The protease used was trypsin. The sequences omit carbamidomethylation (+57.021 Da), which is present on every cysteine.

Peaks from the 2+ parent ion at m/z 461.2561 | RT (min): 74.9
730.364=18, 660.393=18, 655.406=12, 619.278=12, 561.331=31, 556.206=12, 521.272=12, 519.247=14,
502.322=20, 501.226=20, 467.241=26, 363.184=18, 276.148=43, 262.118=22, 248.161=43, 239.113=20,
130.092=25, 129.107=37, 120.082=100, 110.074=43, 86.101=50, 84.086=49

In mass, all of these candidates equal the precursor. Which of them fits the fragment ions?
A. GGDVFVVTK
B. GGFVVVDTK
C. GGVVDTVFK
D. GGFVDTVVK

Select B (GGFVVVDTK).

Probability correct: 99%
Identified fragments: 120.082 [imm. F], 248.161 [y2+], 262.118 [b3+], 363.184 [y3+], 561.331 [y5+], 660.393 [y6+]